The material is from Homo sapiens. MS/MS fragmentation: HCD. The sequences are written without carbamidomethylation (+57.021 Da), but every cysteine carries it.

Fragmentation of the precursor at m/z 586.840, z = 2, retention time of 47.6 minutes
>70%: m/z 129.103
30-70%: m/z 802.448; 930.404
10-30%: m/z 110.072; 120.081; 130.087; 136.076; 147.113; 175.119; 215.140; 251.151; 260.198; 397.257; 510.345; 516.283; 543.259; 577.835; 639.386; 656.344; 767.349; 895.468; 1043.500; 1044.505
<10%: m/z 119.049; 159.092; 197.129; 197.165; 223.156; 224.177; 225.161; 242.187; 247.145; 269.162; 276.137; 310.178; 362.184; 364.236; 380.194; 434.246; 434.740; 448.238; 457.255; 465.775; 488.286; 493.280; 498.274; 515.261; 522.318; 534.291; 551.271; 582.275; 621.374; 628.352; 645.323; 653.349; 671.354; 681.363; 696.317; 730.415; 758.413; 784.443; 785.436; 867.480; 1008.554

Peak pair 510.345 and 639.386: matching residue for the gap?
The two peaks differ by 129.041; this matches glutamate (E), residue mass 129.043.

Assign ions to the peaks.
ion	m/z
y1-H2O	129.10
y6	802.45
Y immonium	136.08
H immonium	110.07
int(LH)	251.15
p-H2O^2	577.84
a2	215.14
y5	639.39
y2	260.20
y1	147.11
y4	510.35
b7-H2O	895.47
y3	397.26
y1-NH3	130.09
int(YELH)	543.26
b4-H2O	516.28
y7^2	465.78
b7-H2O^2	448.24
y2-H2O	242.19
b6-H2O	758.41
y6-H2O	784.44
int(ELH)	380.19
int(LH-CO)	223.16
int(ELHL)	493.28
int(LHL)	364.24
y5-H2O	621.37
b8-H2O	1008.55
b4	534.29
y8^2	522.32
b5-H2O	645.32
int(ELH-H2O)	362.18

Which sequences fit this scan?
ELKYELHLK
Confidence in the match: very strong, 99%
Other contenders: -

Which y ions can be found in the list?
y1, y2, y3, y4, y5, y6, y7 and y8.

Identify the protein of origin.
Peptidyl-prolyl cis-trans isomerase FKBP4 (FKBP4, Q02790), residues 242 to 250.